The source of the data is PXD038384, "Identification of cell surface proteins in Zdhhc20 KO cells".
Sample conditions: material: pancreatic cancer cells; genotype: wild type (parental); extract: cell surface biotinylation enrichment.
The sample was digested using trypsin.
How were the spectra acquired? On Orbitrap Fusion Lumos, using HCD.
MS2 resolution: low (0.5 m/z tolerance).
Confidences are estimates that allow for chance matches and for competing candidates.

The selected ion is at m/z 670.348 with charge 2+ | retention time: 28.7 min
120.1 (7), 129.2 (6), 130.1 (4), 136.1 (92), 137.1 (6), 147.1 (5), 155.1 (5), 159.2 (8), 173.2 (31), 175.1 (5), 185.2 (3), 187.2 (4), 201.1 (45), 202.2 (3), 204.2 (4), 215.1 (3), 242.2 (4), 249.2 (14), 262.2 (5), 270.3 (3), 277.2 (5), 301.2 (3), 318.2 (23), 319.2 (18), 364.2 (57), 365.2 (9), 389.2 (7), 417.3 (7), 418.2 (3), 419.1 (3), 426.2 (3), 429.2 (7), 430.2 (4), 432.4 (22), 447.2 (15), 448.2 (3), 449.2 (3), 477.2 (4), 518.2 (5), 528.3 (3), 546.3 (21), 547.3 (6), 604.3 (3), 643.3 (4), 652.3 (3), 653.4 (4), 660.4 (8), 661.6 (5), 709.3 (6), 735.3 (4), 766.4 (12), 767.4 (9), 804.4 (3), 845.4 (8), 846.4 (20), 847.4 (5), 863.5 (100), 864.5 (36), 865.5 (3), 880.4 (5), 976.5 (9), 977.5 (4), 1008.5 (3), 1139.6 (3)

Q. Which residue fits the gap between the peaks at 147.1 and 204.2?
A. The residue matching the gap of 57.1 is glycine (G), residue mass 57.0.

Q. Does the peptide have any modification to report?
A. Nope.

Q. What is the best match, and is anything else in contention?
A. SLYIPGYVENGK (confidence 99%)

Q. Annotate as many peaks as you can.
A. 129.2 y1-H2O, 136.1 imm Y, 147.1 y1, 173.2 a2, 187.2 y2-NH3, 201.1 b2, 204.2 y2, 301.2 y3-NH3, 318.2 y3, 364.2 b3, 365.2 b3 isotope, 429.2 y4-H2O, 432.4 y8 2+, 447.2 y4, 448.2 y4 isotope, 449.2 a4, 477.2 b4, 528.3 y5-H2O, 546.3 y5, 547.3 y5 isotope, 709.3 y6, 766.4 y7, 845.4 y8-H2O, 846.4 y8-NH3, 847.4 y8-NH3 isotope, 863.5 y8, 864.5 y8 isotope, 976.5 y9, 977.5 y9 isotope, 1139.6 y10